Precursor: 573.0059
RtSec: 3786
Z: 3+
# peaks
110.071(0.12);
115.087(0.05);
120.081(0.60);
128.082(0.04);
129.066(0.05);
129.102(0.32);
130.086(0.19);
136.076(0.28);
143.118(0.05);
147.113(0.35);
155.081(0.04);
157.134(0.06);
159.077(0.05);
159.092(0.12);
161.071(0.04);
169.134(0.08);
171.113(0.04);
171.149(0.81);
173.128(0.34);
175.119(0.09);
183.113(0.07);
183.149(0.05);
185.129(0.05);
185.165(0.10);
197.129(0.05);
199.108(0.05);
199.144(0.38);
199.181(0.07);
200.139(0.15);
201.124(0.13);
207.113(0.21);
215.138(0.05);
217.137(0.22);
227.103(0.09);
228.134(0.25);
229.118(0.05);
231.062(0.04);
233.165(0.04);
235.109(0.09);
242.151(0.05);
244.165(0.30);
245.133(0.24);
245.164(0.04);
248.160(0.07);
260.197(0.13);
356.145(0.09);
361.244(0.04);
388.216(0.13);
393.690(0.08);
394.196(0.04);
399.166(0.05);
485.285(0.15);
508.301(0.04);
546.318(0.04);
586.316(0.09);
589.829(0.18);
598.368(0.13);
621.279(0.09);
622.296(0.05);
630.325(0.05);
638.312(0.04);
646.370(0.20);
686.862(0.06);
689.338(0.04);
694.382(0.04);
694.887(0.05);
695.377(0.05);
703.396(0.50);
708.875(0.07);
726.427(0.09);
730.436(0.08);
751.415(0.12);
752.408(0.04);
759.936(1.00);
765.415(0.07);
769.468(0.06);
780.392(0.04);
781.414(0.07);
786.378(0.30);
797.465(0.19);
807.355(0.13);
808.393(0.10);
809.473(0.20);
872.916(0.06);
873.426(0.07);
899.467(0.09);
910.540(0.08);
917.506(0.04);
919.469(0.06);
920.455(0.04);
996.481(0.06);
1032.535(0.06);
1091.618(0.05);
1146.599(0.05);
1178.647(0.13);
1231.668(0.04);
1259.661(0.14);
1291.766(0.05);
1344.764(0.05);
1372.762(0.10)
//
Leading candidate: VVINISGLRFETQLK [0.99]
Modifications: none
Elemental formula: C78H133N21O22
Error: +1.4 ppm
Bonds covered: 9 of 14
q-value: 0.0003
Order taken from the database: G7-R9, F10-Q13
Ions assigned: [(120.081, "immonium F"), (129.102, "y1-H2O"), (130.086, "y1-NH3"), (147.113, "y1"), (171.149, "a2"), (199.144, "b2"), (260.197, "y2"), (546.318, "y9++"), (589.829, "y10++"), (646.370, "y11++"), (694.382, "y12-H2O++"), (694.887, "y12-NH3++"), (703.396, "y12++"), (751.415, "y13-NH3++"), (759.936, "y13++"), (765.415, "y6"), (809.473, "y14++"), (1091.618, "y9"), (1178.647, "y10")]

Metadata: The study's record names Homo sapiens and Mus musculus. Recorded for this sample: strain: C57BL/6; material: cerebellum; genotype: wild type; extract: whole tissue lysate (8 M urea); method: Orbitrap Exploris 480. Peptides were produced with trypsin as the protease. Fragmentation: HCD.